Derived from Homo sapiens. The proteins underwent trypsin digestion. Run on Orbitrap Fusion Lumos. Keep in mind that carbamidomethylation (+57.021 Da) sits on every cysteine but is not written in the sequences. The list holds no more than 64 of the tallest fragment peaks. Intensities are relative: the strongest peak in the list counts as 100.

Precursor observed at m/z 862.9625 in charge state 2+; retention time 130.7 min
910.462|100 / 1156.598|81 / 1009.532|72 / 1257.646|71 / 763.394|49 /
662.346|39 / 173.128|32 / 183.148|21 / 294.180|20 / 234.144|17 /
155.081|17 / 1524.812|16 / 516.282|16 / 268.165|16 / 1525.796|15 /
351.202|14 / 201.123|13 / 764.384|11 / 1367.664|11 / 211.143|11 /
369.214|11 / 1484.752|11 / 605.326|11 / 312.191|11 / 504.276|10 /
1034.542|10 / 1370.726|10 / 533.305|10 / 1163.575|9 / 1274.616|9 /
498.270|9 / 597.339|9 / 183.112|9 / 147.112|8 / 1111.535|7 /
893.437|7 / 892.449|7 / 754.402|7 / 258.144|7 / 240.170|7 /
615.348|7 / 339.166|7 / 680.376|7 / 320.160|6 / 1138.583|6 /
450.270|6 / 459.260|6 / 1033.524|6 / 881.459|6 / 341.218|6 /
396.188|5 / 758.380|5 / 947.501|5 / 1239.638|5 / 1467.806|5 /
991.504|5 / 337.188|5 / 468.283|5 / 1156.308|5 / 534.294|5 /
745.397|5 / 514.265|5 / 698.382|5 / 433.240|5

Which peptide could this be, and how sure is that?
SIGPLTFVFTGTGNVSK
Confidence in the match: confident, 99%

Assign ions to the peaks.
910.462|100 y9 / 1156.598|81 y11 / 1009.532|72 y10 / 1257.646|71 y12 / 763.394|49 y8 /
662.346|39 y7 / 173.128|32 a2 / 183.148|21 internal PL-28 / 294.180|20 internal PLT-18 / 234.144|17 y2 /
155.081|17 internal GP / 1524.812|16 y15 / 516.282|16 ? / 268.165|16 internal IGP / 1525.796|15 ? /
351.202|14 ? / 201.123|13 b2 / 764.384|11 ? / 1367.664|11 ? / 211.143|11 internal PL /
369.214|11 internal GPLT / 1484.752|11 ? / 605.326|11 y6 / 312.191|11 internal PLT / 504.276|10 y5 /
1034.542|10 ? / 1370.726|10 y13 / 533.305|10 ? / 1163.575|9 ? / 1274.616|9 ? /
498.270|9 ? / 597.339|9 ? / 183.112|9 b2-18 / 147.112|8 y1 / 1111.535|7 ? /
893.437|7 y9-17 / 892.449|7 y9-18 / 754.402|7 y15-17(2+) / 258.144|7 b3 / 240.170|7 ? /
615.348|7 ? / 339.166|7 ? / 680.376|7 ? / 320.160|6 ? / 1138.583|6 y11-18 /
450.270|6 b5-18 / 459.260|6 internal PLTF / 1033.524|6 ? / 881.459|6 ? / 341.218|6 ? /
396.188|5 ? / 758.380|5 ? / 947.501|5 ? / 1239.638|5 y12-18 / 1467.806|5 ? /
991.504|5 ? / 337.188|5 b4-18 / 468.283|5 b5 / 1156.308|5 ? / 534.294|5 ? /
745.397|5 ? / 514.265|5 ? / 698.382|5 b7-18 / 433.240|5 ?

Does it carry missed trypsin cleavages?
The peptide contains none.